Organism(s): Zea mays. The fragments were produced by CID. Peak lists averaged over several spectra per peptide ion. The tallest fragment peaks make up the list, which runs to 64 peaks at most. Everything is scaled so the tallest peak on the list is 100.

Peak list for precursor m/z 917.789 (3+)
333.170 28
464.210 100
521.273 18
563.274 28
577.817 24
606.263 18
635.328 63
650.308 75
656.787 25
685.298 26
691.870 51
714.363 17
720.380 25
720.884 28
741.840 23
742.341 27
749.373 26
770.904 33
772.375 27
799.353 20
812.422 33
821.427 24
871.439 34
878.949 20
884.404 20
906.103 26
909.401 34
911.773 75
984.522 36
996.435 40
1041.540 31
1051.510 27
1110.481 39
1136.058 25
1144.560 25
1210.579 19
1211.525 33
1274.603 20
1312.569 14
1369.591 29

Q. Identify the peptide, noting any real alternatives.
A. STKPAATDVIGIDLGTTNSC(cam)VSVMEGK [very strong, 99%]

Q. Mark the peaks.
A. 333.170: y3 | 464.210: y4 | 521.273: b11(2+) | 563.274: y5 | 577.817: b12(2+) | 606.263: y11(2+) | 635.328: b13(2+) | 650.308: y6 | 656.787: y12(2+) | 685.298: y13(2+) | 691.870: b14(2+) | 720.380: b15(2+) | 720.884: b15(2+) isotope | 741.840: y14(2+) | 742.341: y14(2+) isotope | 749.373: y7 | 770.904: b16(2+) | 772.375: b8 | 799.353: y15(2+) | 812.422: b17-18(2+) | 821.427: b17(2+) | 871.439: b9 | 884.404: y17(2+) | 909.401: y8 | 911.773: parent-18(3+) | 984.522: b10 | 996.435: y9 | 1041.540: b11 | 1051.510: b21(2+) | 1110.481: y10 | 1144.560: b23(2+) | 1211.525: y11 | 1274.603: b25(2+) | 1312.569: y12 | 1369.591: y13

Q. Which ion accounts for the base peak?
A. The peak at m/z 464.210 is assigned to y4, which represents the last 4 residues (MEGK), charge 1+.

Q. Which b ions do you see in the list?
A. b8, b9, b10, b11, b12, b13, b14, b15, b16, b17, b21, b23 and b25.

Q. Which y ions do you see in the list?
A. y3, y4, y5, y6, y7, y8, y9, y10, y11, y12, y13, y14, y15 and y17.